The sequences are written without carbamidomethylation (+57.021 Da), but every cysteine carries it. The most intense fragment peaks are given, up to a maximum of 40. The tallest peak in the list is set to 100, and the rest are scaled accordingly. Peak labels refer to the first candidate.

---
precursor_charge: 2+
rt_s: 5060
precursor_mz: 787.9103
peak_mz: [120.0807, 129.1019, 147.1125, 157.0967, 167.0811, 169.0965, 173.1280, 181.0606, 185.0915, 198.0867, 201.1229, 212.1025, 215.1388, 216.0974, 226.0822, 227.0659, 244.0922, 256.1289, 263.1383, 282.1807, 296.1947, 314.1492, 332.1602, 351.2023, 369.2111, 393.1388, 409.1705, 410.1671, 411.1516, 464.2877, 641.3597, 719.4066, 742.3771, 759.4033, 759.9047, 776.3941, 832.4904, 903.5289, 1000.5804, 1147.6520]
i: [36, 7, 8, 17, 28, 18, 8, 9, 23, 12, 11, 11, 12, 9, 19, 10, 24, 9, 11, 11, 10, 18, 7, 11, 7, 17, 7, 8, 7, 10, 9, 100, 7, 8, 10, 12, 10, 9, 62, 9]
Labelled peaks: 719.4066 = y7; 1000.5804 = y10; 120.0807 = immonium F; 167.0811 = internal PS-H2O; 244.0922 = b2; 185.0915 = internal PS; 226.0822 = b2-H2O; 169.0965 = internal PA; 314.1492 = internal PSF-H2O; 157.0967 = internal PS-CO; 351.2023 = y3; 282.1807 = internal PAI; 227.0659 = b2-NH3; 832.4904 = y8; 464.2877 = y4; 256.1289 = internal PSA; 216.0974 = a2; 1147.6520 = y11; 903.5289 = y9; 410.1671 = b4-H2O; 147.1125 = y1; 332.1602 = internal PSF; 411.1516 = b4-NH3; 129.1019 = y1-H2O; 369.2111 = internal AIPS
Best candidate: QDPSFPAIPSALGFK - 99%
Formula: C74H111N17O21
Precursor error: -5.1 ppm
Explained intensity: 76%
Cleavages seen: 9 of 14
Source protein: Calpain-2 catalytic subunit (CAPN2, P17655)
Residues: 47-61
Organism: Homo sapiens
Order not shown by the fragments: Q1-D2, P3-S4, P9-A11, G13-F14

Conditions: The biological material was derived from Homo sapiens. The sample: clinical group: rheumatoid arthritis; material: CD14+ monocytes; treatment: tocilizumab; time: 4 months; method: LC-MS/MS Q Exactive. Fragmentation mode: HCD.